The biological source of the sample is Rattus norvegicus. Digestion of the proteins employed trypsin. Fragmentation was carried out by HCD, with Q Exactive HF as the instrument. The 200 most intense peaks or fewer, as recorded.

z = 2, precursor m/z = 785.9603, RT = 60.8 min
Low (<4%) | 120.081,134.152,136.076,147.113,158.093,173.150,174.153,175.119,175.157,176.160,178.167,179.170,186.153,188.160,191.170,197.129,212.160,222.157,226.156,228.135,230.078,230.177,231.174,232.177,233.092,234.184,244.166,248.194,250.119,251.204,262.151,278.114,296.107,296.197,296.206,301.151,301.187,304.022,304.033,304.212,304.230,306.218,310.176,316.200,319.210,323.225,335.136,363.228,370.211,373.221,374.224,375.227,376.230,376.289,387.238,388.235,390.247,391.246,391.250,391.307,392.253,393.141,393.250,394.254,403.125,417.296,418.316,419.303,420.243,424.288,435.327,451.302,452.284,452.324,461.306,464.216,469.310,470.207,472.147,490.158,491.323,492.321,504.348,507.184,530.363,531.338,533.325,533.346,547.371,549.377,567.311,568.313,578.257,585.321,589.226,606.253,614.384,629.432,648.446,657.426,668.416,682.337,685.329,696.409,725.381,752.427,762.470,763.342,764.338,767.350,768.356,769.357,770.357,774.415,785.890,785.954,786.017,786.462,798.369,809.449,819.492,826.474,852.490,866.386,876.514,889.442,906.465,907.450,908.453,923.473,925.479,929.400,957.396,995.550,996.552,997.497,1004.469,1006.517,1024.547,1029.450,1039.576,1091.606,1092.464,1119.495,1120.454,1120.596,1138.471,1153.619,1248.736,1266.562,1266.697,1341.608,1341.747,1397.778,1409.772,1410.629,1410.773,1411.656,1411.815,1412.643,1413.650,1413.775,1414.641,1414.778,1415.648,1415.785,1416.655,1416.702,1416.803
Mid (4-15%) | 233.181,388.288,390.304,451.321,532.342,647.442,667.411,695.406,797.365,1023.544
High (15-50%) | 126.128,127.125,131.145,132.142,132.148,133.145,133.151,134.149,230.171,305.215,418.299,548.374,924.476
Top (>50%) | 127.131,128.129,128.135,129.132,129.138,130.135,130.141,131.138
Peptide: (tmtpro)-INYGGDVPK(tmtpro)
Match confidence: high
Modifications: a TMTpro tag on the N-terminus and a TMTpro tag on K9 | Elemental formula: C59[13C]14H117N13[15N]4O20 | Calculated monoisotopic mass: 1569.9012 Da | Error: +3.1 ppm | Explained intensity: 88% | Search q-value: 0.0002
Identified fragments:
451.321	y1
548.374	y2
647.442	y3
762.470	y4
819.492	y5
876.514	y6
1039.576	y7
1153.619	y8
418.299	b1
532.342	b2
695.406	b3
752.427	b4
809.449	b5
924.476	b6
1023.544	b7
1120.596	b8
530.363	y2-H2O
629.432	y3-H2O
373.221	y4-NH3^2+
906.465	b6-H2O
907.450	b6-NH3
1006.517	b7-NH3
390.304	a1
504.348	a2
667.411	a3
995.550	a7
785.954	parent^2+
197.129	internal VP
230.078	internal GGD
250.119	internal NY-CO
278.114	internal NY
335.136	internal NYG
393.141	internal YGGD
136.076	immonium Y
305.215	whole tag
126.128	reporter
127.125	reporter
127.131	reporter
128.129	reporter
128.135	reporter
129.132	reporter
129.138	reporter
130.135	reporter
130.141	reporter
131.138	reporter
131.145	reporter
132.142	reporter
132.148	reporter
133.145	reporter
133.151	reporter
134.149	reporter
134.152	reporter
306.218	whole tag isotope
391.307	a1 isotope
419.303	b1 isotope
452.324	y1 isotope
533.346	b2 isotope
549.377	y2 isotope
648.446	y3 isotope
668.416	a3 isotope
696.409	b3 isotope
786.462	parent^2+ isotope
908.453	b6-NH3 isotope
925.479	b6 isotope
996.552	a7 isotope
1024.547	b7 isotope
Apparently also in the isolation window: (tmtpro)-FDDDC(cam)YK(tmtpro) (2+), giving b2 567.311, y2 614.384, b3 682.337, y3 774.415, b4 797.365, y4 889.442, b5 957.396, y5 1004.469, y6 1119.495, b6 1120.454